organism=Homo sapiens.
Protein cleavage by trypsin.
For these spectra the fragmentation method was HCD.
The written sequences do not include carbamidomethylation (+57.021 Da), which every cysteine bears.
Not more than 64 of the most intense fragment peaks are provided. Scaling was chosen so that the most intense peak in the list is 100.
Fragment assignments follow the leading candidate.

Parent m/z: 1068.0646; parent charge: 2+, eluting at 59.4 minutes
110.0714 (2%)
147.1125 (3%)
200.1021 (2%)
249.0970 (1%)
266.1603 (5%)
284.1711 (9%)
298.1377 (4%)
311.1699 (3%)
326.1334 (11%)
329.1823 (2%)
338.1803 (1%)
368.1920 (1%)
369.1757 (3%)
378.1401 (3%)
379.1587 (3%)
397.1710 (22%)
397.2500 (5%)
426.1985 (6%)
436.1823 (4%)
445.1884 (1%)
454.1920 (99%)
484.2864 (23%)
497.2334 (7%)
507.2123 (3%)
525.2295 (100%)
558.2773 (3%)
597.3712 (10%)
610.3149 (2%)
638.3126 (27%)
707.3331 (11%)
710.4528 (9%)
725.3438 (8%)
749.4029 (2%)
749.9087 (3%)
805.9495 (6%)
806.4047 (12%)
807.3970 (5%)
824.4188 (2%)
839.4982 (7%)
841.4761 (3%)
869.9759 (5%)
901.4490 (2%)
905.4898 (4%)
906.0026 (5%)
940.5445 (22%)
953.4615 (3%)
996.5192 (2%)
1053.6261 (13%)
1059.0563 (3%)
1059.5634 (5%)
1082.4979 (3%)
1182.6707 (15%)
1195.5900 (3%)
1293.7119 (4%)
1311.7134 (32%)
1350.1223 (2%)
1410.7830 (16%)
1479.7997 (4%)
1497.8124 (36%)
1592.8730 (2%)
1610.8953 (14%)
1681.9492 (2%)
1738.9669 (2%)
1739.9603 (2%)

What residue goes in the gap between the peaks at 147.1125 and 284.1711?
The spacing of 137.0586 matches histidine (H), whose residue mass is 137.0589.

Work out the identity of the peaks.
  525.2295 b6
  454.1920 b5
  1497.8124 y13
  1311.7134 y11
  638.3126 b7
  484.2864 y4
  397.1710 b4
  940.5445 y8
  1410.7830 y12
  1182.6707 y10
  1610.8953 y14
  1053.6261 y9
  806.4047 b9-18
  326.1334 b3
  707.3331 b8-18
  597.3712 y5
  284.1711 y2
  710.4528 y6
  725.3438 b8
  497.2334 a6
  839.4982 y7
  805.9495 y14^2
  426.1985 a5
  266.1603 y2-18
  869.9759 y16^2
  397.2500 y3
  1059.5634 prec-18^2 iso1
  298.1377 a3
  905.4898 y17^2
  1293.7119 y11-18
  436.1823 b5-18
  1479.7997 y13-18
  1059.0563 prec-18^2
  147.1125 y1
  953.4615 b10
  841.4761 y15^2
  369.1757 a4
  749.9087 y13^2 iso1
  1082.4979 b11
  1195.5900 b12
  379.1587 b4-18
  110.0714 immonium H
  1592.8730 y14-18
  1739.9603 y16 iso1
  749.4029 y13^2
  200.1021 internal AGA
  329.1823 internal GALS
  1681.9492 y15
  610.3149 a7
  1738.9669 y16
  824.4188 b9
  338.1803 internal SLH
  445.1884 internal SVEE

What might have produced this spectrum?
(pyro)-QDVAGALSVEEITELLSLHK - 99%

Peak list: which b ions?
b3, b4, b5, b6, b7, b8, b9, b10, b11 and b12.

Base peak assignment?
That peak, m/z 525.2295, is b6: the first 6 residues (QDVAGA), charge 1+.

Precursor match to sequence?
Since the calculated m/z is 1068.0652, the error works out to -0.5 ppm.